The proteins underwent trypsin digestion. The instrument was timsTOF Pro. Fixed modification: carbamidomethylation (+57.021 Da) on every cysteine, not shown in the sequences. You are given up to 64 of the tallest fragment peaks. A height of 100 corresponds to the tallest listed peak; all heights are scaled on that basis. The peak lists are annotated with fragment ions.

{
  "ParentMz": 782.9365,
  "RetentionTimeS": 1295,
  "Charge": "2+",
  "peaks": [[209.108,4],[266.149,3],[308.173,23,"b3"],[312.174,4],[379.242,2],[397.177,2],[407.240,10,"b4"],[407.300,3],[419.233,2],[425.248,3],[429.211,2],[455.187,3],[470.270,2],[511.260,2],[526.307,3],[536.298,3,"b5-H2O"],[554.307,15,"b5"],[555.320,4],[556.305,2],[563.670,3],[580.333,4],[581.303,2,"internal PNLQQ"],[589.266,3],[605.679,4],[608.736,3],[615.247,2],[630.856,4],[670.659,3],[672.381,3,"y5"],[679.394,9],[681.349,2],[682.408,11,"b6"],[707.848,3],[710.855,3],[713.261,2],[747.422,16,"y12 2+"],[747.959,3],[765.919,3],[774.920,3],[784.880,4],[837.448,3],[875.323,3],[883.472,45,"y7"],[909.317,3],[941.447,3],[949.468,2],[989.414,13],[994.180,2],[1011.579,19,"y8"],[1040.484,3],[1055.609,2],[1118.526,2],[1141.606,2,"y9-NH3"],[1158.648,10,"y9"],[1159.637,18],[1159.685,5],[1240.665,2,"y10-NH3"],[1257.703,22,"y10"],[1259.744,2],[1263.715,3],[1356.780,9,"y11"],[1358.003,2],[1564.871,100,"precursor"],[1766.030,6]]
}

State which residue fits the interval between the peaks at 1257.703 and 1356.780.
Peak-to-peak difference 99.077; matches valine (V), residue mass 99.068.

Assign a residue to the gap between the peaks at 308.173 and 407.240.
Between the peaks lies a gap of 99.067, matching valine (V), for which the residue mass is 99.068.

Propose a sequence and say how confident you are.
AHVVFKPNLQQQR, firm, 99%